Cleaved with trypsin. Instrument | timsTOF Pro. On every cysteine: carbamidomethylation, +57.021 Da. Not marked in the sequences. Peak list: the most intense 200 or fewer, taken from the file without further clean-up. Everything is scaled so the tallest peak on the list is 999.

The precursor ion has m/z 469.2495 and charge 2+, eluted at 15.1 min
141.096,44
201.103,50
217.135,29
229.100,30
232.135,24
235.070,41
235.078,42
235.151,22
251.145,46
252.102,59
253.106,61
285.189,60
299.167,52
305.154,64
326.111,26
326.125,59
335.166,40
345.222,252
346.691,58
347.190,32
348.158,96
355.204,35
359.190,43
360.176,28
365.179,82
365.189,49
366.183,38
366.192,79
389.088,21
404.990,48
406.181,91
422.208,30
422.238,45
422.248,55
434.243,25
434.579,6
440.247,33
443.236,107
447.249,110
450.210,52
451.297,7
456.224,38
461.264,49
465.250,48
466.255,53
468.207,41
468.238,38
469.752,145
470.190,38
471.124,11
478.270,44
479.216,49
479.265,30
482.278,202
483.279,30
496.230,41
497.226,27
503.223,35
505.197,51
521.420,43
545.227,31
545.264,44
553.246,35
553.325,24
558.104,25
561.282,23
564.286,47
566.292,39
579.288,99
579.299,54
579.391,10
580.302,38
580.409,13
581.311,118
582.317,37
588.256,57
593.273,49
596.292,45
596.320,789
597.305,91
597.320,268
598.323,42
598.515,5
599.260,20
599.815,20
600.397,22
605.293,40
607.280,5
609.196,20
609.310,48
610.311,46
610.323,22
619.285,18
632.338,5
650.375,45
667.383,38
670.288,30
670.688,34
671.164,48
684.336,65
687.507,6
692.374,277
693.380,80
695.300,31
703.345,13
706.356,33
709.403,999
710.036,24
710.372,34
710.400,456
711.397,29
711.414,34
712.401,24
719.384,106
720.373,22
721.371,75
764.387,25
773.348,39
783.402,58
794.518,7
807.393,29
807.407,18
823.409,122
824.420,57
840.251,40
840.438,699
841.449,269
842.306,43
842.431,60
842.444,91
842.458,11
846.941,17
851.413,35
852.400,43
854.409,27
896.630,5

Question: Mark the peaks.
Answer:
y(2) +GR: 232.135
y(3) +L: 345.222
y(4) +H: 482.278
y(5) +N: 596.320
y(6) +I: 709.403
y(6)++: 355.204
y(7) +M: 840.438
b(2) +PM: 229.100
b(4) +IN: 456.224
b(5) +H: 593.273
b(6) +L: 706.356
y(4)-NH3: 465.250
y(5)-NH3: 579.299
y(6)-NH3: 692.374
y(6)-NH3++: 346.691
y(7)-NH3: 823.409
a(2): 201.103
internal HL: 251.145
internal INH: 365.189
internal NHLG: 422.208
internal INHL: 478.270
internal MINH: 496.230
y(6)-NH3++ isotope: 347.190
y(4) isotope: 483.279
y(5)-NH3 isotope: 580.302
y(5) isotope: 597.320
y(5) 2nd isotope: 598.323
y(6)-NH3 isotope: 693.380
y(6) isotope: 710.400
y(7) isotope: 841.449

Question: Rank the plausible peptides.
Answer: PMINHLGR
Match confidence: very strong, 99%

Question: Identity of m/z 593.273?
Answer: Peak at m/z 593.273, assigned b(5): the first 5 residues (PMINH), charge 1+.